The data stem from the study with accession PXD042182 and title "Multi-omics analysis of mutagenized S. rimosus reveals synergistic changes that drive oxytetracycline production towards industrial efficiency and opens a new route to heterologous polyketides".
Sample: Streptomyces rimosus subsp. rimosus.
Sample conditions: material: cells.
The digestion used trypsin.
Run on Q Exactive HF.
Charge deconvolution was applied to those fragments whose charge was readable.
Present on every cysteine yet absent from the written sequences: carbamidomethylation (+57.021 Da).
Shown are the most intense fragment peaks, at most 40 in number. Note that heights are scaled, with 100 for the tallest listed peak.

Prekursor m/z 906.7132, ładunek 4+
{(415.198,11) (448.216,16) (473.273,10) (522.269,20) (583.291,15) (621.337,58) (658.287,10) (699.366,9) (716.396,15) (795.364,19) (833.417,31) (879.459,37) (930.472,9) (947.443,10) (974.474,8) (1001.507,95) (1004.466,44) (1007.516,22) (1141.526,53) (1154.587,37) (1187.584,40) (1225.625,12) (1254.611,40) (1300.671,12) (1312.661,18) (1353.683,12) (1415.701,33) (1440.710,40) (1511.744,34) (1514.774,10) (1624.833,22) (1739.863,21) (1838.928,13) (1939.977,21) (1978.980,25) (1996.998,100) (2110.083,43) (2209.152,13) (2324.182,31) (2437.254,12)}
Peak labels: 1996.998 = y20, 1001.507 = b10, 621.337 = b6, 1141.526 = y11, 1004.466 = y10, 2110.083 = y21, 1440.710 = y14, 1254.611 = y12, 1187.584 = b11, 1511.744 = y15, 1415.701 = b13, 833.417 = b8, 2324.182 = y23, 1978.980 = y20-H2O, 1624.833 = y16, 1739.863 = y17, 1939.977 = y19, 522.269 = b5, 448.216 = y4, 583.291 = int(PAWLD), 2209.152 = y22, 1838.928 = y18, 1353.683 = y13, 1300.671 = b12, 2437.254 = y24, 415.198 = int(WLD), 1514.774 = b14, 947.443 = y9, 930.472 = b9
Leading candidate: VHGEVVPDPAWLDVLGTVDLASVLHGGVVEDASDR
Assignment confidence: firm, 99%
Mods: none | Mass error: -0.8 ppm | Cleavages seen: 22 of 34 | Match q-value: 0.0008 | Source protein: Probable allantoicase (alc, A0ABY3Z750) | Protein positions: 206-240 | Neutral mass: 3622.824 Da